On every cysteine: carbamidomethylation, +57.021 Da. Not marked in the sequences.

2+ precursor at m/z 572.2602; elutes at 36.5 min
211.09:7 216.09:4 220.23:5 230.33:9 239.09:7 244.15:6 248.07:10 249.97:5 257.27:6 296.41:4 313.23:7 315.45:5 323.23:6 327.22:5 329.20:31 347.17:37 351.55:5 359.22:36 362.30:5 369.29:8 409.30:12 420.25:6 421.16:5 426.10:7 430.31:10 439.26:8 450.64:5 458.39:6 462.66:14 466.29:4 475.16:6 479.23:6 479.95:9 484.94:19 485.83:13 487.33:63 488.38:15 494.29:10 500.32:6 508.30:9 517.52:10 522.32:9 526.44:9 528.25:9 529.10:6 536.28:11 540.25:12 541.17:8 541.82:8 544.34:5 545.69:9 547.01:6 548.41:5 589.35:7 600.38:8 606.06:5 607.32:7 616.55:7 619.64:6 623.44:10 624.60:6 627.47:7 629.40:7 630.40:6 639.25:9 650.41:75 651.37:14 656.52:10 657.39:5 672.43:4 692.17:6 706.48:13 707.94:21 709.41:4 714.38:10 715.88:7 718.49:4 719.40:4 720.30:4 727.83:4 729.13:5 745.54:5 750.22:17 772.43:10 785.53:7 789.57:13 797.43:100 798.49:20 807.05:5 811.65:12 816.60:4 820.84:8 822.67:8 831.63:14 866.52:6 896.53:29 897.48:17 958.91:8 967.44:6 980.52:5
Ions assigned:
359.22 y3
430.31 y4
487.33 y5
650.41 y6
797.43 y7
896.53 y8
248.07 b2
347.17 b3
494.29 b4
714.38 b6
329.20 b3-H2O
639.25 b5-H2O
466.29 a4
488.38 y5 M+1
651.37 y6 M+1
798.49 y7 M+1
897.48 y8 M+1
Potential peptides:
1. CSVFYGAPS(+27.99)K - 85%
PTMs: formylation on S9; Formula: C51H74N12O16S; Theoretical neutral mass: 1142.5066 Da; Precursor error: -0.7 ppm; Share of listed intensity explained: 44%; Backbone bonds with an ion: 6 of 9; Observed mass: 1142.506 Da

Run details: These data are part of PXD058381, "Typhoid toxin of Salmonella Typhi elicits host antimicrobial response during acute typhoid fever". The sample was sourced from Homo sapiens. Plasma proteomics of human participants challenged with wild-type toxigenic or toxin-negative Salmonella Typhi, compared with uninfected baseline samples. The study asks which host proteins are released in response to typhoid toxin during bacteraemia. Recorded for this sample: material: blood plasma, immunodepleted of 14 abundant proteins. Digest: trypsin. Acquired on LTQ Orbitrap Elite with CID. MS2 resolution: low (0.5 m/z tolerance).